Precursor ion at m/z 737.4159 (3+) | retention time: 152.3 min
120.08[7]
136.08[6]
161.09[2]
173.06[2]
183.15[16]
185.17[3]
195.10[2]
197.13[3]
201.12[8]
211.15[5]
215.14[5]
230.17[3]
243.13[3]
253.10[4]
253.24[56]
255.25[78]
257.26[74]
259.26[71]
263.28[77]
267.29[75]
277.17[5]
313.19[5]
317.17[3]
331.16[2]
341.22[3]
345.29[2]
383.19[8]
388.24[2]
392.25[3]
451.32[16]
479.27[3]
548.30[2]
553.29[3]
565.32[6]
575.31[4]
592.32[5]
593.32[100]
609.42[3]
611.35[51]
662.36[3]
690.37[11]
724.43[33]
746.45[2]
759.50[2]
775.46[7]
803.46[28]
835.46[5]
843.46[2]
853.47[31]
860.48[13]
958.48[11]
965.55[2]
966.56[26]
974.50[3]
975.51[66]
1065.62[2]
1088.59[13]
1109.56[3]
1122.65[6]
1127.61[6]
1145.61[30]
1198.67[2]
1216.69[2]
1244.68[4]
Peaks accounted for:
y1 +K(tmtpro)	451.32
y2 +C(cam)	611.35
y3 +L	724.43
y4 +E	853.47
y5 +L	966.56
y6 +V	1065.62
y7 +G	1122.65
b1 +(tmtpro)-S	392.25
b2 +S	479.27
b3 +N	593.32
b4 +P	690.37
b5 +L	803.46
b6 +G	860.48
b7 +D	975.51
b8 +L	1088.59
b9 +G	1145.61
b10 +V	1244.68
y4-H2O	835.46
b3-H2O	575.31
b6-NH3	843.46
b7-NH3	958.48
b9-H2O	1127.61
a3	565.32
a5	775.46
a10	1216.69
int. PL-CO	183.15
int. PL	211.15
int. LE	243.13
int. PLGD	383.19
Hits:
* (tmtpro)-SSNPLGDLGVLELC(cam)K(tmtpro)	firm
Mods: a TMTpro tag on the N-terminus, carbamidomethylation on C14 and a TMTpro tag on K15; Precursor error: -0.7 ppm; Explained intensity: 49%; Cleavages seen: 14 of 14; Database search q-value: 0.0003; Source protein: Ribonuclease inhibitor (Rnh1, A0A061IDQ0); Organism: Cricetulus griseus; Residues the ladder does not order: none

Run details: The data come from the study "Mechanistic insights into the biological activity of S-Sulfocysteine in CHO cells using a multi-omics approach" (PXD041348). The sample is from Cricetulus griseus. Recorded for this sample: run type: fraction series; strain: CHO-K1 GS; material: cells; extract: tryptic peptides, high pH reversed-phase fraction; fraction: fraction 3. Digestion of the proteins employed trypsin. Run on timsTOF Pro.